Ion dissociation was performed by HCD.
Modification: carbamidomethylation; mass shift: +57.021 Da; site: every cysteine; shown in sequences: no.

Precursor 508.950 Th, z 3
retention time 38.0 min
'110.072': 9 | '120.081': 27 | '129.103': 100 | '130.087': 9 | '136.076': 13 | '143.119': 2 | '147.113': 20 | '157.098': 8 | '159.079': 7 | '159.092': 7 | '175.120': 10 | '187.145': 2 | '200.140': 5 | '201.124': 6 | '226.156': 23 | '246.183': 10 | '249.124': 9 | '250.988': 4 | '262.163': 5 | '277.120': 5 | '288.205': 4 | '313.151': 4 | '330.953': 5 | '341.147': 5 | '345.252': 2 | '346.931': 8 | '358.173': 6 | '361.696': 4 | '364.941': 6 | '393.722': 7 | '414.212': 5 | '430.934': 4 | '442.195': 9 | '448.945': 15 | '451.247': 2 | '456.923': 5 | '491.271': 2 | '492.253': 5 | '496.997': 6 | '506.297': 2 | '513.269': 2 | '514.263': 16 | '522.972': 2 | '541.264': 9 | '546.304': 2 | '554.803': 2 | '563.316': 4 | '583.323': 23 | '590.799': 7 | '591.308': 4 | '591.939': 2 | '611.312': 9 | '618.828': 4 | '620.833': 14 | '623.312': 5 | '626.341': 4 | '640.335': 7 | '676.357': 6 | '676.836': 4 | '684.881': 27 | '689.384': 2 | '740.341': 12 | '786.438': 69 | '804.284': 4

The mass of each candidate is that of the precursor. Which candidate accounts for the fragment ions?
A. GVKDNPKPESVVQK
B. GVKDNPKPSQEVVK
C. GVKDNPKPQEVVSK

B (GVKDNPKPSQEVVK). How many b and y ions match? 11 for A, 15 for B and 11 for C.

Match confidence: 99%
Fragment ions: 129.103 [a2], 130.087 [y1-NH3], 147.113 [y1], 157.098 [b2], 226.156 [int(PK)], 246.183 [y2], 249.124 [b5-NH3++], 313.151 [int(PSQ)], 345.252 [y3], 358.173 [int(KDN)], 361.696 [b7-NH3++], 393.722 [y7++], 442.195 [int(PSQE)], 456.923 [y12+++], 506.297 [y9++], 514.263 [b5], 541.264 [int(PSQEV)], 554.803 [y10-NH3++], 563.316 [y10++], 583.323 [a6], 590.799 [b11++], 611.312 [b6], 620.833 [y11++], 640.335 [b12++], 684.881 [y12++], 689.384 [y6], 786.438 [y7]